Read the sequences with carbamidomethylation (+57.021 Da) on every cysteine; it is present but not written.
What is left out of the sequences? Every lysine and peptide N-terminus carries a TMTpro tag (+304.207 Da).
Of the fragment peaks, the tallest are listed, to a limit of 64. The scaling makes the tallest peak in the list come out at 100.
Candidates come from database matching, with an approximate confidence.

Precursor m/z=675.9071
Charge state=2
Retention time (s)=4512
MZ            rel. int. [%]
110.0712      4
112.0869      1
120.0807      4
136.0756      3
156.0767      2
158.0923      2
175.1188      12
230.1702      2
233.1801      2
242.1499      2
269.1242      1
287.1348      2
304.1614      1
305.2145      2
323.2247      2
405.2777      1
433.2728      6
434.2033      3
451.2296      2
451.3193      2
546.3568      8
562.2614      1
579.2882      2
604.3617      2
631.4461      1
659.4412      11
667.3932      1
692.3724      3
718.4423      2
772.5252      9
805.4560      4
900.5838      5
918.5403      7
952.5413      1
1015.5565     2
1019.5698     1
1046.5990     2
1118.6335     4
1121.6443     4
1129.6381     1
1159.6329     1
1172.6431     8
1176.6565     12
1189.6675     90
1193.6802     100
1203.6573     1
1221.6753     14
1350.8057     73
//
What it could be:
1. QLLLQFER (secure, 99%)
Modifications: only the fixed ones; Elemental formula: C56[13C]7H104N14[15N]2O16; Calculated monoisotopic mass: 1349.7992 Da; Precursor mass error: +0.3 ppm; Share of listed intensity explained: 38%; Taxon: Rattus norvegicus; Measured neutral mass: 1349.800 Da; Order not fixed by the main ion series: none
Marked peaks:
p	1350.81
y1	175.12
b3	659.44
b4	772.53
b2	546.36
y7	918.54
b1	433.27
b5	900.58
y6	805.46
imm. F	120.08
y5	692.37
y3-NH3	434.20
cleaved tag	305.21
y4	579.29
y3	451.23
y1-NH3	158.09
y2-NH3	287.13
y4-NH3	562.26
p-NH3++	667.39
a1	405.28
imm. R-NH3	112.09
a3	631.45
y2	304.16

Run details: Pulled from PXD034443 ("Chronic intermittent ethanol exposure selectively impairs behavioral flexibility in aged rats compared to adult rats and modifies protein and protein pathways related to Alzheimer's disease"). Species: Rattus norvegicus. Sample conditions: material: hippocampus; time: aged (70 weeks old at start); tmt mix: ethanol gavage and water gavage rats; fraction: 12. Proteolysis was carried out with trypsin. The measurements were made on Q Exactive HF.